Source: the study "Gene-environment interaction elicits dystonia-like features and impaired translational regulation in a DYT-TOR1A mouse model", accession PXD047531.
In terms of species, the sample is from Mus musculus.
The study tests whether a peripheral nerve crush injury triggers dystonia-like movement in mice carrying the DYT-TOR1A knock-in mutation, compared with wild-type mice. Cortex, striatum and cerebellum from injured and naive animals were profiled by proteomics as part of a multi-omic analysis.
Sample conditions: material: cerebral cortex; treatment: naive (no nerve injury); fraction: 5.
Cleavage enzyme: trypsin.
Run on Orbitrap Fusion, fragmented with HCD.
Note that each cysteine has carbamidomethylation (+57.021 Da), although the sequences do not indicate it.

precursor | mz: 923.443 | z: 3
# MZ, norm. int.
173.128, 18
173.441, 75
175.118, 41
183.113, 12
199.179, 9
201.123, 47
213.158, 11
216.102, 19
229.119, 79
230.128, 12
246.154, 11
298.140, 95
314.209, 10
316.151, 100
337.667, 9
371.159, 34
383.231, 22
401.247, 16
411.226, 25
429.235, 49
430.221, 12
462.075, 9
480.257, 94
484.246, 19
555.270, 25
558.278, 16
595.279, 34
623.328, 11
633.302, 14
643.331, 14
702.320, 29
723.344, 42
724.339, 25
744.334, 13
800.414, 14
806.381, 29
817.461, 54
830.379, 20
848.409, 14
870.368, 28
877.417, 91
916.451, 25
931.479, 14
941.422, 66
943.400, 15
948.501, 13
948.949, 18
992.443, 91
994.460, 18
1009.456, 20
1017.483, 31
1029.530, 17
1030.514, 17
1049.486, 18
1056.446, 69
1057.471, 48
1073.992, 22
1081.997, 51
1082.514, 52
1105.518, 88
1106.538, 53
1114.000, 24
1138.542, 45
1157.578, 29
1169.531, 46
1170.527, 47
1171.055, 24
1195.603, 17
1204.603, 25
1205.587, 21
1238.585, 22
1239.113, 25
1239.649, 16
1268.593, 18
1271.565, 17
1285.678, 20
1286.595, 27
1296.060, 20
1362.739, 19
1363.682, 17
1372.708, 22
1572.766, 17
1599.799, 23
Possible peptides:
#1 IDSLLESDRQQSQVLDAM[+15.9949]QDSFAR, 0.99
Mods: oxidation on M18
Formula: C114H186N34O44S
Monoisotopic mass: 2767.3083 Da
Backbone bonds with an ion: 18 of 23
Protein: Clusterin (Clu, Q06890)
Species: Mus musculus
Order not fixed by the main ion series: I1-D2, S7-R9, S12-Q13, S21-F22
Annotation: y_1 at 175.118, y_2 at 246.154, y_4 at 480.257, y_5 at 595.279, y_5²⁺ at 298.140, y_6 at 723.344, y_7 at 870.368, y_8 at 941.422, y_9 at 1056.446, y_10 at 1169.531, y_11 at 1268.593, y_14²⁺ at 806.381, y_18²⁺ at 1049.486, y_19²⁺ at 1114.000, y_20²⁺ at 1170.527, b_2 at 229.119, b_3 at 316.151, b_4 at 429.235, b_9 at 1029.530, b_10 at 1157.578, b_11²⁺ at 643.331, b_14 at 1599.799, b_14²⁺ at 800.414, y_8-CH4SO at 877.417, y_9-CH4SO at 992.443, y_11-CH4SO at 1204.603, y_18-CH4SO²⁺ at 1017.483, b_4-H2O at 411.226, a_2 at 201.123, internal VL at 213.158, internal SLL at 314.209